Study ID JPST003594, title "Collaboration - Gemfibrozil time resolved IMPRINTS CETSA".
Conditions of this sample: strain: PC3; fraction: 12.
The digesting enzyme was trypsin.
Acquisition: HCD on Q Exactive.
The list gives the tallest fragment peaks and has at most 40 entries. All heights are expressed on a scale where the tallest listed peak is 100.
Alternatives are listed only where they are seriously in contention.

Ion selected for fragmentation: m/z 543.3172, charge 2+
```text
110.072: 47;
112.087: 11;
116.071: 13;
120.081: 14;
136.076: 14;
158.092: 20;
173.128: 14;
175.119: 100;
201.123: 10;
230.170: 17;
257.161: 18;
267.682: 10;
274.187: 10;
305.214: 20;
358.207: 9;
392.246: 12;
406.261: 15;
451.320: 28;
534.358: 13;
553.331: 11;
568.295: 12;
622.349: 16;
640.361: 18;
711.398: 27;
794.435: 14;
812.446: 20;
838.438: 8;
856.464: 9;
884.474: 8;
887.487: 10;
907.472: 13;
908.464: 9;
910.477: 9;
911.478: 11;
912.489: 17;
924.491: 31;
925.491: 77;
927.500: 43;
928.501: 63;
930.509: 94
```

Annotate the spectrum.
175.119 = y1 | 274.187 = y2 | 406.261 = b1 | 553.331 = b2 | 640.361 = b3 | 711.398 = b4 | 812.446 = b5 | 158.092 = y1-NH3 | 257.161 = y2-NH3 | 358.207 = y3-NH3 | 622.349 = b3-H2O | 794.435 = b5-H2O | 112.087 = imm. R-NH3 | 120.081 = imm. F | 305.214 = cleaved tag

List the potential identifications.
1) [TMTpro]-TFSATVR (99%)

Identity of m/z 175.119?
The signal at m/z 175.119 is annotated y1: the last residue (R), charge 1+.

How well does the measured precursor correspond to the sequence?
Theoretical m/z 543.3174; mass error -0.3 ppm.